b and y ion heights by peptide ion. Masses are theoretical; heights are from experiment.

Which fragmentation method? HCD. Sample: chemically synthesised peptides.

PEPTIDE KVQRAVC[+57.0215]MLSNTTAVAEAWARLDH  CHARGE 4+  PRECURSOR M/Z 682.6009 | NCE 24
1068.522 <333> (y9)
997.485 <333> (y8)
965.995 <222> (b18++)
943.465 <111> (y17++)
930.477 <333> (b17++)
877.945 <222> (y16++)
868.442 <333> (y7)
867.100 <444> (y23+++)
865.956 <222> (b16++)
858.109 <333> (b23+++)
834.078 <333> (y22+++)
830.437 <333> (b15++)
821.403 <1000> (y15++)
797.405 <556> (y6)
782.072 <111> (b21+++)
780.903 <556> (b14++)
777.887 <333> (y14++)
745.384 <222> (b13++)
720.865 <222> (y13++)
694.860 <444> (b12++)
670.341 <444> (y12++)
644.337 <333> (b11++)
620.654 <111> (b17+++)
619.817 <222> (y11++)
611.326 <444> (y5)
587.315 <333> (b10++)
584.299 <333> (y10++)
577.640 <111> (b16+++)
553.961 <222> (b15+++)
543.799 <667> (b9++)
534.765 <222> (y9++)
487.257 <556> (b8++)
434.725 <222> (y7++)
399.206 <222> (y6++)
341.722 <111> (b6++)
156.077 <1000> (y1)

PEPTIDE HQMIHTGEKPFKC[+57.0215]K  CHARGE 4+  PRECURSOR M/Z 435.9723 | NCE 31
993.519 <20> (y8)
934.420 <30> (b8)
807.455 <20> (y6)
738.379 <20> (y12++)
679.360 <410> (y5)
653.822 <20> (b11++)
616.316 <90> (y10++)
582.307 <230> (y4)
547.787 <390> (y9++)
532.259 <180> (b13+++)
531.761 <100> (b9++)
510.249 <490> (b4)
497.263 <210> (y8++)
492.588 <20> (y12+++)
478.915 <60> (b12+++)
467.714 <130> (b8++)
436.217 <1000> (b11+++)
435.238 <230> (y3)
411.213 <120> (y10+++)
404.231 <60> (y6++)
403.192 <90> (b7++)
397.165 <340> (b3)
387.194 <20> (b10+++)
374.682 <90> (b6++)
354.843 <20> (b9+++)
340.183 <330> (y5++)
324.158 <240> (b5++)
307.143 <390> (y2)
266.125 <330> (b2)
147.113 <140> (y1)

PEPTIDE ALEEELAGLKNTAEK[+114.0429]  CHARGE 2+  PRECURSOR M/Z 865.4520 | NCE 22
1469.748 <560> (b14)
1416.733 <60> (y12)
1340.706 <430> (b13)
1287.690 <120> (y11)
1269.668 <200> (b12)
1168.621 <90> (b11)
1158.648 <260> (y10)
1054.578 <50> (b10)
1045.564 <600> (y9)
974.527 <870> (y8)
926.483 <340> (b9)
917.505 <220> (y7)
829.933 <30> (y14++)
813.399 <260> (b8)
804.421 <590> (y6)
773.391 <260> (y13++)
756.377 <400> (b7)
735.378 <30> (b14++)
708.870 <130> (y12++)
685.340 <290> (b6)
676.326 <190> (y5)
644.349 <20> (y11++)
572.256 <270> (b5)
562.283 <100> (y4)
461.235 <220> (y3)
443.214 <130> (b4)
390.198 <420> (y2)
314.171 <90> (b3)
261.156 <1000> (y1)
185.128 <90> (b2)

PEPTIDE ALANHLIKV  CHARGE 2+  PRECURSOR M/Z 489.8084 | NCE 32
907.572 <60> (y8)
861.531 <40> (b8)
794.488 <960> (y7)
733.436 <640> (b7)
723.451 <230> (y6)
620.352 <1000> (b6)
609.408 <190> (y5)
507.267 <420> (b5)
472.349 <130> (y4)
454.290 <220> (y8++)
397.748 <230> (y7++)
362.229 <70> (y6++)
359.265 <120> (y3)
305.208 <40> (y5++)
256.166 <130> (b3)
246.181 <810> (y2)
185.128 <810> (b2)
118.086 <180> (y1)

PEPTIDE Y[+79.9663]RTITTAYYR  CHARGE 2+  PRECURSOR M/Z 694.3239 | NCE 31
1213.529 <360> (b9)
1050.466 <690> (b8)
988.510 <630> (y8)
887.462 <480> (y7)
816.365 <180> (b6)
774.378 <600> (y6)
715.317 <60> (b5)
673.330 <530> (y5)
614.270 <170> (b4)
572.283 <270> (y4)
501.246 <210> (y3)
444.205 <50> (b7++)
400.138 <240> (b2)
338.182 <220> (y2)
175.119 <1000> (y1)

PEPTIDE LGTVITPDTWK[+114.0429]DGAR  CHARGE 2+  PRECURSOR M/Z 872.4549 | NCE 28
1373.681 <280> (y11)
1260.597 <580> (y10)
1159.549 <1000> (y9)
1062.496 <50> (y8)
947.469 <80> (y7)
846.422 <40> (y6)
815.913 <50> (y14++)
630.802 <100> (y10++)
585.361 <50> (b6)
580.278 <100> (y9++)
484.313 <60> (b5)
371.229 <190> (b4)
303.178 <100> (y3)
272.160 <140> (b3)
175.119 <20> (y1)

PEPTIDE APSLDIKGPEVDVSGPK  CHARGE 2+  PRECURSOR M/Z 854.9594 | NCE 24
1408.732 <20> (b14)
1340.706 <60> (y13)
1225.679 <170> (y12)
1222.631 <130> (b12)
1112.595 <360> (y11)
984.500 <1000> (y10)
927.478 <260> (y9)
819.441 <130> (y16++)
782.441 <190> (b8)
770.914 <190> (y15++)
727.398 <80> (y14++)
725.419 <570> (b7)
701.383 <40> (y7)
670.856 <80> (y13++)
613.343 <70> (y12++)
602.314 <40> (y6)
597.324 <420> (b6)
556.801 <70> (y11++)
487.287 <200> (y5)
484.240 <300> (b5)
388.219 <90> (y4)
369.213 <30> (b4)
301.187 <70> (y3)
256.129 <30> (b3)
244.166 <40> (y2)
169.097 <20> (b2)

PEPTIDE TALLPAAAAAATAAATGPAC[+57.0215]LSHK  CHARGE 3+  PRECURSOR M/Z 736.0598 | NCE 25
1355.674 <10> (y14)
1284.636 <20> (y13)
1183.589 <20> (y12)
1112.552 <30> (y11)
1041.515 <30> (y10)
1017.544 <70> (y22++)
970.477 <30> (y9)
961.002 <90> (y21++)
904.460 <1000> (y20++)
869.430 <40> (y8)
855.933 <20> (y19++)
820.415 <30> (y18++)
812.408 <20> (y7)
784.896 <20> (y17++)
749.378 <20> (y16++)
713.859 <10> (y15++)
399.260 <90> (b4)
286.176 <280> (b3)
173.092 <70> (b2)

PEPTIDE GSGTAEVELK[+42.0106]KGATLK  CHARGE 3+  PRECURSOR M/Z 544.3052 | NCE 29
1128.699 <50> (y10)
1029.630 <90> (y9)
900.588 <50> (y8)
787.504 <90> (y7)
743.927 <980> (y14++)
715.417 <280> (y13++)
664.893 <1000> (y12++)
629.374 <510> (y11++)
617.398 <110> (y6)
564.853 <330> (y10++)
515.319 <110> (y9++)
489.303 <100> (y5)
450.797 <90> (y8++)
394.255 <30> (y7++)
361.245 <20> (y3)
309.203 <30> (y6++)
303.130 <50> (b4)
260.197 <40> (y2)
147.113 <80> (y1)
145.061 <160> (b2)

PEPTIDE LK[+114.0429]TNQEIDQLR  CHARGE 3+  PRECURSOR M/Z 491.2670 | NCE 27
828.421 <200> (b6)
773.415 <210> (y6)
699.378 <180> (b5)
644.373 <770> (y5)
571.320 <110> (b4)
531.289 <1000> (y4)
457.277 <40> (b3)
416.262 <220> (y3)
414.714 <80> (b6++)
356.229 <90> (b2)
350.193 <100> (b5++)
322.690 <50> (y5++)
288.203 <60> (y2)
286.164 <70> (b4++)
266.148 <20> (y4++)
175.119 <60> (y1)

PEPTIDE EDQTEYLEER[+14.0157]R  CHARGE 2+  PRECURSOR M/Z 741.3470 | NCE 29
1307.575 <90> (b10)
879.468 <20> (y6)
766.289 <20> (b6)
676.826 <190> (y10++)
619.312 <1000> (y9++)
603.226 <50> (b5)
474.278 <100> (y3)
440.238 <130> (y6++)
373.135 <20> (b3)
345.236 <160> (y2)
175.119 <120> (y1)

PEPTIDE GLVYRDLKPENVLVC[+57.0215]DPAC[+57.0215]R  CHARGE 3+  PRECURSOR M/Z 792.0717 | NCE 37
1429.656 <20> (y12)
1285.690 <20> (b11)
1203.561 <40> (y10)
1171.647 <30> (b10)
1102.551 <20> (y18++)
1089.518 <40> (y9)
990.450 <220> (y8)
945.552 <290> (b8)
877.365 <250> (y7)
817.457 <110> (b7)
778.297 <180> (y6)
749.425 <20> (b13++)
704.373 <140> (b6)
692.883 <40> (b12++)
643.349 <20> (b11++)
618.266 <30> (y5)
589.346 <20> (b5)
586.327 <30> (b10++)
521.806 <20> (b9++)
503.239 <1000> (y4)
406.187 <10> (y3)
270.181 <50> (b3)
175.119 <60> (y1)
171.113 <50> (b2)